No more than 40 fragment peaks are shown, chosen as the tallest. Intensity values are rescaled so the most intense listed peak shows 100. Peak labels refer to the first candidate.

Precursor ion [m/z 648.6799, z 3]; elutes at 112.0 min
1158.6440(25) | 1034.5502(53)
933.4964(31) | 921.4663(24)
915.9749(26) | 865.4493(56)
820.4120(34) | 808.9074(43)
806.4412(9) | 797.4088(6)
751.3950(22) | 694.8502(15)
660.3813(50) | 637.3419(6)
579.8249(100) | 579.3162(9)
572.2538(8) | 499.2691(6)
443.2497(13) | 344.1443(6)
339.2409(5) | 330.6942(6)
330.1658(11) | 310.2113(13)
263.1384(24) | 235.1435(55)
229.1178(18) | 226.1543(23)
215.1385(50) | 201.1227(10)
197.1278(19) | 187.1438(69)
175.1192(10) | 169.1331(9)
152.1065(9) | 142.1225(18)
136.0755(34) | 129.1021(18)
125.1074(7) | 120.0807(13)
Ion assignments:
175.12 → y1 +R
660.38 → y6
330.69 → y6++
820.41 → y7 +C(cam)
933.50 → y8 +L
1158.64 → y10 +PK
579.82 → y10++
637.34 → y11++ +D
694.85 → y12++ +D
751.40 → y13++ +L
808.91 → y14++ +D
865.45 → y15++ +L
915.97 → y16++ +T
215.14 → b2 +LT
443.25 → b4 +LD
197.13 → b2-H2O
310.21 → b3-H2O
187.14 → a2
201.12 → int(LD-CO)
226.15 → int(PK)
229.12 → int(LD)
330.17 → int(TLD)
339.24 → int(PKL)
344.14 → int(DLD)
499.27 → int(PKLC(cam))
120.08 → imm(F)
Leading candidate: LTLDLDDPKLC(cam)PGFALR
Confidence: 0.99
Modified residues: carbamidomethylation on C11
Elemental formula: C87H142N22O26S
Theoretical neutral mass: 1943.0186 Da
Precursor mass error: -0.4 ppm
Neutral mass: 1943.018 Da
Order not shown by the fragments: P8-K9, P12-L16
Apparently also in the isolation window: YVLDNLFGEVK/2 at m/z 648.85, with b2 263.14, y5 579.32, y7 806.44, y8 921.47, y9 1034.55

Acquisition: The protease used was trypsin. Fragmentation: HCD; instrument: Orbitrap Exploris 480.